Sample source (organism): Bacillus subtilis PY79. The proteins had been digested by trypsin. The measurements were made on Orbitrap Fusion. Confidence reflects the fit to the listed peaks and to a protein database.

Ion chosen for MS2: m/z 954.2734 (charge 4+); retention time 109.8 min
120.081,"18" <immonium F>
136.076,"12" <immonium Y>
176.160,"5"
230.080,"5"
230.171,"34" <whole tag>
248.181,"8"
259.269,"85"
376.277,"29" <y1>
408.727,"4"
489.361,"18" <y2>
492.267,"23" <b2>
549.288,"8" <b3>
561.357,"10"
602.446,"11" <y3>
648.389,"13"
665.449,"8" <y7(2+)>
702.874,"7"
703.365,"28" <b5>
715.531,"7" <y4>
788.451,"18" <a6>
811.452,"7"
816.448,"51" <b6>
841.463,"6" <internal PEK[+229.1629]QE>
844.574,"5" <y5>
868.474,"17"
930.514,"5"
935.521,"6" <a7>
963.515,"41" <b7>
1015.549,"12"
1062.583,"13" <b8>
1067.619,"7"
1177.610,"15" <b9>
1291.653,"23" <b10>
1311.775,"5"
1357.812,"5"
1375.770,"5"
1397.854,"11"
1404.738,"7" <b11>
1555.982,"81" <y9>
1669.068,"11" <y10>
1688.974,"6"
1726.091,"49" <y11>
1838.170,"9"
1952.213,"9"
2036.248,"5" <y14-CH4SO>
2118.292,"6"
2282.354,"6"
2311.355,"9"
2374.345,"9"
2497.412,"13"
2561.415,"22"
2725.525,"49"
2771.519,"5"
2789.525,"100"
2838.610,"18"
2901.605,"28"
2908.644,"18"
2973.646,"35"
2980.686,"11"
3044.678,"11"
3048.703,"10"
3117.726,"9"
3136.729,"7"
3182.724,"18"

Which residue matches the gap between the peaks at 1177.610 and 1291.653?
Measured gap 114.043 versus residue mass 114.043: a match to asparagine (N).

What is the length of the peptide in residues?
Its length is 27 residues.

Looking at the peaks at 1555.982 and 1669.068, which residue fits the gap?
The gap equals 113.086 and corresponds to leucine or isoleucine (L/I), which has a residue mass of 113.084.

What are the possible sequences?
  [+229.1629]-FDGPGLFVDNIYM[+15.9949]M[+15.9949]NIGLPEK[+229.1629]QELILK[+229.1629], 99%

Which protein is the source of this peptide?
Uncharacterized protein YphB (yphB, P50742), residues 169 to 195.

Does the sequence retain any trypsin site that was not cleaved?
1 missed, following K21.